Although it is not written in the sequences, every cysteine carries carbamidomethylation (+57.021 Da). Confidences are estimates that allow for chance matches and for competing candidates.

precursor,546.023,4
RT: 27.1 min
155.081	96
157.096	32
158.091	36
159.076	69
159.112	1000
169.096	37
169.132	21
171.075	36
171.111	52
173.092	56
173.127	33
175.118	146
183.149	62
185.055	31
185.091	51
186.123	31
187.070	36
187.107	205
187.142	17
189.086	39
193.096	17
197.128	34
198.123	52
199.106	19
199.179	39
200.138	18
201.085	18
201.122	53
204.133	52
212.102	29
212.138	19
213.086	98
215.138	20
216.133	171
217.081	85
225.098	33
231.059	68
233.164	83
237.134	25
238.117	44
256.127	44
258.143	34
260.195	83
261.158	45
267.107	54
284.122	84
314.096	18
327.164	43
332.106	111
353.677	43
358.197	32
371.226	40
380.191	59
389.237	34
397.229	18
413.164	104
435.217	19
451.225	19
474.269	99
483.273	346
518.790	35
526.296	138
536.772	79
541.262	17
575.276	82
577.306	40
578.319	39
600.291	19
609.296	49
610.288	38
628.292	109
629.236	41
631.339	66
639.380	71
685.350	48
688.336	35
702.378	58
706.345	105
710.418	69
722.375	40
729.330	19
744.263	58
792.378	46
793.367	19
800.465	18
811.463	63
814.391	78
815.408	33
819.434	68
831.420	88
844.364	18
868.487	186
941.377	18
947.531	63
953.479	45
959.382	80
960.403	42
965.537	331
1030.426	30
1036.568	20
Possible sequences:
  SVSKPDAETDDAPGTALHEIK [near certain]
Mods: none
Intensity explained: 64%
Bond coverage: 12 of 20
Taxon: Phaeodactylum tricornutum
Measured neutral mass: 2180.063 Da
Annotation: 159.112 -> a2, 483.273 -> y9(2+), 965.537 -> y9, 187.107 -> b2, 868.487 -> y8, 216.133 -> internal SK, 526.296 -> y4, 332.106 -> internal TDD, 413.164 -> internal PDAE, 474.269 -> y9-H2O(2+), 213.086 -> internal PD, 155.081 -> internal PG, 217.081 -> internal TD, 284.122 -> internal PDA, 260.195 -> y2, 814.391 -> b8, 639.380 -> y5, 710.418 -> y6, 159.076 -> internal GT, 231.059 -> internal DD, 947.531 -> y9-H2O, 811.463 -> y7, 380.191 -> internal LHE, 173.092 -> internal TA, 267.107 -> internal HE, 198.123 -> internal SK-H2O, 185.091 -> internal PD-CO, 685.350 -> b7, 256.127 -> b3-H2O, 327.164 -> internal APGT, 629.236 -> internal PDAETD, 577.306 -> internal PGTALH, 371.226 -> y3-H2O, 189.086 -> internal TD-CO, 169.096 -> b2-H2O, 187.070 -> internal DA, 518.790 -> y10(2+), 389.237 -> y3, 1036.568 -> y10, 451.225 -> internal ALHE, 314.096 -> internal TDD-H2O, 397.229 -> y7-H2O(2+), 201.085 -> internal AE

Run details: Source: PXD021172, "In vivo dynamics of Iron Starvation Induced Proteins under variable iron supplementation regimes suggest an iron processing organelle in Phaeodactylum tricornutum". Sample species: Phaeodactylum tricornutum. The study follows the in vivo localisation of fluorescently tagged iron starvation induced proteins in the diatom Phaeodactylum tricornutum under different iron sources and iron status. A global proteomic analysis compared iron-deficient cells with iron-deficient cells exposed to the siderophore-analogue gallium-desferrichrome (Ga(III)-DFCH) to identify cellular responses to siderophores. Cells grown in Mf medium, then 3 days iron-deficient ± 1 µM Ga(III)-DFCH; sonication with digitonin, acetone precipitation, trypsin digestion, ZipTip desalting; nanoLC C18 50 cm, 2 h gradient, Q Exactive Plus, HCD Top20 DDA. Recorded for this sample: material: cells. Protein cleavage by trypsin. The peptides were measured on Q Exactive Plus.